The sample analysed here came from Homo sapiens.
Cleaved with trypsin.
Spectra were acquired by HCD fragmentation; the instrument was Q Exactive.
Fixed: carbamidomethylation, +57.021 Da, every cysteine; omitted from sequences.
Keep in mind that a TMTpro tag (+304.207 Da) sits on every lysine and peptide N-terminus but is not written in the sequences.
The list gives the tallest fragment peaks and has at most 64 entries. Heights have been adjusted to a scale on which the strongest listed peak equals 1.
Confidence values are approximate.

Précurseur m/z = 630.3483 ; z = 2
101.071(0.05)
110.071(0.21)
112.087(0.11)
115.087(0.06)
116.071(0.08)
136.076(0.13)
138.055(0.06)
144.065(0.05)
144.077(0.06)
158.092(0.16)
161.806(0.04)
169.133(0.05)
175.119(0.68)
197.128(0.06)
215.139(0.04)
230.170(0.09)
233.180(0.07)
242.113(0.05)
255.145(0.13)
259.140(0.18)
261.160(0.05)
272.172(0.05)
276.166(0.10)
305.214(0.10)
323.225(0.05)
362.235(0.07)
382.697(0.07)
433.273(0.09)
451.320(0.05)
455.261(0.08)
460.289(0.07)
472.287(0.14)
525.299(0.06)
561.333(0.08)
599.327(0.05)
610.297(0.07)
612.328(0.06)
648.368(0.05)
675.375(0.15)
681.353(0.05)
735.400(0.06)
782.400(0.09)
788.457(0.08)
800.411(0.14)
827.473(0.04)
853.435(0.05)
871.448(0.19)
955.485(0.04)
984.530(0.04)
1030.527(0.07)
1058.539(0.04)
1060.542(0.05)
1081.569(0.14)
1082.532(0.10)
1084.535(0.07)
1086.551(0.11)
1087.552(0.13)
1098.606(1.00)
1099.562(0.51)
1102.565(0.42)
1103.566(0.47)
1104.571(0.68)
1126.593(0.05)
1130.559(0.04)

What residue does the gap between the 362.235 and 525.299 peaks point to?
The spacing comes out at 163.064. That corresponds to tyrosine (Y), residue mass 163.063.

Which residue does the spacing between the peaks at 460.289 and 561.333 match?
The difference is 101.044, which corresponds to threonine (T), residue mass 101.048.

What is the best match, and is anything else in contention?
  GYSSTAITR 99%

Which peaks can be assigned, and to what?
y1 at 175.119, b6 at 871.448, y2-NH3 at 259.140, y1-NH3 at 158.092, b5 at 800.411, Imm-Y at 136.076, Imm-R-NH3 at 112.087, y2 at 276.166, intact tag at 305.214, b5-H2O at 782.400, y5 at 561.333, b1 at 362.235, y4 at 460.289, b3 at 612.328, y7 at 735.400, b2 at 525.299, b4-H2O at 681.353, y6 at 648.368, b6-H2O at 853.435, b7 at 984.530

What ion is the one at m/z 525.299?
The peak at m/z 525.299 is b2: the first 2 residues (GY), charge 1+.